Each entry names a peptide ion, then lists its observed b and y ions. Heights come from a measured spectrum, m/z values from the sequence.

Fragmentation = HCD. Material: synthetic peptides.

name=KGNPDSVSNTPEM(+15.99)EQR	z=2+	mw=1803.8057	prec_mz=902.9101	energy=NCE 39
m/z,Int.,ion
175.119,60,y1
186.124,22,b2
300.167,80,b3
303.178,100,y2
397.219,4,b4
432.220,22,y3
512.246,32,b5
579.255,5,y4
599.278,13,b6
698.347,19,b7
805.351,38,y6
899.422,11,b9
906.399,13,y7
1000.469,13,b10
1107.474,23,y9
1293.574,10,y11
1505.654,4,y13

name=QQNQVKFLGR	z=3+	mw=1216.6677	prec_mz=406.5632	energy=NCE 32
m/z,Int.,ion
173.116,1,y3 2+
175.119,12,y1
232.140,27,y2
246.650,2,y4 2+
257.124,1,b2
310.698,10,y5 2+
345.224,41,y3
360.232,3,y6 2+
371.167,6,b3
424.261,2,y7 2+
481.283,7,y8 2+
492.293,100,y4
499.226,1,b4
545.312,1,y9 2+
598.294,1,b5
620.388,39,y5
719.456,12,y6
847.515,2,y7
961.558,1,y8

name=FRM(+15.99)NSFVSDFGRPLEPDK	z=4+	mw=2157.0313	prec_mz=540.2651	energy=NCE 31
m/z,Int.,ion
147.113,13,y1
262.140,4,y2
283.131,2,b4 2+
304.177,1,b2
326.647,12,b5 2+
359.193,33,y3
400.181,5,b6 2+
449.716,1,b7 2+
451.212,2,b3
456.251,5,y8 2+
488.235,2,y4
493.232,1,b8 2+
502.924,1,y13 3+
529.785,32,y9 2+
565.255,6,b4
587.299,20,y10 2+
630.815,100,y11 2+
632.974,1,b16 3+
652.287,19,b5
680.349,48,y12 2+
698.372,5,y6
753.883,9,y13 2+
799.356,24,b6
898.424,4,b7
911.495,3,y8
1058.563,2,y9
1173.590,1,y10
1260.622,2,y11

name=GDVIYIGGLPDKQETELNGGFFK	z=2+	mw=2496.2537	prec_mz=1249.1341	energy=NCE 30
m/z,Int.,ion
147.113,7,y1
272.124,71,b3
294.181,27,y2
385.208,63,b4
441.250,9,y3
498.271,15,y4
548.271,71,b5
555.293,31,y5
661.356,20,b6
669.336,25,y6
699.357,5,y12 2+
718.377,8,b7
775.398,39,b8
782.420,20,y7
805.396,19,y14 2+
861.938,5,y15 2+
888.483,21,b9
890.449,10,y16 2+
911.462,8,y8
918.960,27,y17 2+
975.502,27,y18 2+
1012.510,15,y9
1057.034,30,y19 2+
1113.576,15,y20 2+
1141.552,15,y10
1163.110,21,y21 2+
1269.611,12,y11
1356.716,5,b13
1397.706,19,y12
1485.758,6,b14
1512.733,3,y13
1609.786,100,y14
1715.849,5,b16
1722.870,5,y15
1779.891,11,y16
1828.933,4,b17
1836.913,47,y17
1949.997,12,y18

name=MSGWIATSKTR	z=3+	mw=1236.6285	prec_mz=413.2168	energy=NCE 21
m/z,Int.,ion
175.119,1,y1
219.080,8,b2
246.150,1,y4 2+
276.101,1,b3
276.167,1,y2
296.674,1,y5 2+
332.193,3,y6 2+
388.735,9,y7 2+
404.262,1,y3
462.181,1,b4
481.775,6,y8 2+
491.294,3,y4
510.285,42,y9 2+
553.801,100,y10 2+
575.265,1,b5
592.341,8,y5
663.378,15,y6
776.462,6,y7

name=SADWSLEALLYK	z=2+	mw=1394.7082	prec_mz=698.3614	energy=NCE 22
m/z,Int.,ion
147.113,11,y1
159.076,22,b2
274.103,31,b3
310.176,21,y2
423.260,18,y3
460.183,20,b4
536.344,12,y4
547.215,14,b5
561.813,10,y9 2+
607.381,17,y5
619.327,15,y10 2+
654.845,1,y11 2+
660.299,5,b6
736.424,35,y6
789.341,5,b7
849.508,40,y7
860.378,5,b8
936.540,100,y8
973.463,9,b9
1086.547,6,b10
1122.619,34,y9
1237.646,38,y10
1249.610,4,b11